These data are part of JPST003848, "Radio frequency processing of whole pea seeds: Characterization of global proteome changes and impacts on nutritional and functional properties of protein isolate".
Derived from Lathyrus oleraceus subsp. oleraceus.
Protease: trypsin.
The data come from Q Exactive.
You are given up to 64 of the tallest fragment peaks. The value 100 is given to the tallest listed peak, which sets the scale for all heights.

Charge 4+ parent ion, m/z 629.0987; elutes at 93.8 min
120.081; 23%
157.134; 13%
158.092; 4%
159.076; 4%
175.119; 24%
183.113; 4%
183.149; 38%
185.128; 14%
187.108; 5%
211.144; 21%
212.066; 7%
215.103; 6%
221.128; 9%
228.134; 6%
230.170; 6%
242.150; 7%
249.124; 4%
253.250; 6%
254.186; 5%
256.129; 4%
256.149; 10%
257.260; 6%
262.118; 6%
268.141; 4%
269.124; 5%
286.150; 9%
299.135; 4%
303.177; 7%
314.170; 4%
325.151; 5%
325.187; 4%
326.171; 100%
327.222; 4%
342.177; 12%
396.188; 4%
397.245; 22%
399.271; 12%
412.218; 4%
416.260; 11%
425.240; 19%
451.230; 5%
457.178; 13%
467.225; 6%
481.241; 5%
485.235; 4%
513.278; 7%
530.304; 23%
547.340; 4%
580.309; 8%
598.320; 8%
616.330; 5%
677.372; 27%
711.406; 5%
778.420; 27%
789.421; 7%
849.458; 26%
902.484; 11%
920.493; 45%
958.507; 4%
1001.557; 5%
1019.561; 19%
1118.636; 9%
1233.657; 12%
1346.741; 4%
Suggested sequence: LAGTSSVINNLPLDVVAATFNLQR
Match confidence: 99%
Alternatives: none
Mods: none
Theoretical neutral mass: 2512.3649 Da
Precursor error: +0.3 ppm
Matched intensity: 79%
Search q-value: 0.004
Precursor neutral mass: 2512.366 Da
Order taken from the database: L1-A2, T4-V7, I8-P12
Fragment assignments:
imm(F) 120.08
a2 157.13
y1-NH3 158.09
internal GT 159.08
y1 175.12
internal LP-CO 183.15
b2 185.13
internal SV 187.11
internal LP 211.14
internal DV 215.10
internal TF-CO 221.13
internal IN 228.13
b3 242.15
internal TF 249.12
internal FN 262.12
y2-NH3 286.15
y2 303.18
internal DVV 314.17
b4-H2O 325.19
internal PLD 326.17
internal INN 342.18
b5-H2O 412.22
y3 416.26
internal PLDV 425.24
y4-NH3 513.28
y4 530.30
b7-H2O 598.32
b7 616.33
y5 677.37
b8-H2O 711.41
y6 778.42
y7 849.46
y8-H2O 902.48
y8 920.49
y9-H2O 1001.56
y9 1019.56
y10 1118.64
y11 1233.66
y12 1346.74